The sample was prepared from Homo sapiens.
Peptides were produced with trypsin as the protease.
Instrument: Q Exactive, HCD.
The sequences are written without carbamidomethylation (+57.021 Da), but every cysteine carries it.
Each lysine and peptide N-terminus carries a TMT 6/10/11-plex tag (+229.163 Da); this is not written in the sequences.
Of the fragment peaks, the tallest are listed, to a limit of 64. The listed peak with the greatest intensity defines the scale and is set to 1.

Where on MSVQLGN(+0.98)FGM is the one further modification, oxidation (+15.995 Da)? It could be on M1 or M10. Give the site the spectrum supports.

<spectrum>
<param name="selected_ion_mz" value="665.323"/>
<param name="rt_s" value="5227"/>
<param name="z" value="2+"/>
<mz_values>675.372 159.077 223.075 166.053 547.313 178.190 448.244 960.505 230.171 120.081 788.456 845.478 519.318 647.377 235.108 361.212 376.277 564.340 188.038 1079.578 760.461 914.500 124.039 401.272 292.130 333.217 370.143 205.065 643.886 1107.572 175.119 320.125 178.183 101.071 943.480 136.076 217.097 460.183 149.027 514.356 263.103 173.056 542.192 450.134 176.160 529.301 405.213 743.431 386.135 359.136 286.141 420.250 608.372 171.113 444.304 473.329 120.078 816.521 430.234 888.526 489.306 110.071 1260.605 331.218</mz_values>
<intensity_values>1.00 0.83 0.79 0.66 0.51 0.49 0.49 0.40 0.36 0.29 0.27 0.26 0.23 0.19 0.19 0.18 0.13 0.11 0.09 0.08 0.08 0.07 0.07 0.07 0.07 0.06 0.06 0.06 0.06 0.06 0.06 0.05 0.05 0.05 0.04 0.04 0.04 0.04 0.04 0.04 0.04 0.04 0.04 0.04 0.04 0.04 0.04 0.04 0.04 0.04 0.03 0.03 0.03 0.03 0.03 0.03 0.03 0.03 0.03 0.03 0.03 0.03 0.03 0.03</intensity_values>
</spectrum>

The modification is located at M10, i.e. MSVQLGN(+0.98)FGM(+15.99). The signal assigned to y1 at 166.053, y2 at 223.075 and b4 at 675.372 is compatible with M10 and not with M1.

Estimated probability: 0.99
Fragment matches:
- 101.071: immonium Q
- 120.081: immonium F
- 159.077: y2-CH4SO
- 166.053: y1
- 171.113: LG internal
- 173.056: GN(+0.98) internal
- 205.065: y2-H2O
- 223.075: y2
- 230.171: whole tag
- 235.108: N(+0.98)F-CO internal
- 263.103: N(+0.98)F internal
- 286.141: LGN(+0.98) internal
- 320.125: GN(+0.98)F internal
- 333.217: a1
- 361.212: b1
- 370.143: y3
- 420.250: a2
- 430.234: b2-H2O
- 448.244: b2
- 519.318: a3
- 529.301: b3-H2O
- 542.192: y5
- 547.313: b3
- 647.377: a4
- 675.372: b4
- 760.461: a5
- 788.456: b5
- 845.478: b6
- 943.480: b7-NH3
- 960.505: b7
- 1079.578: a8
- 1107.572: b8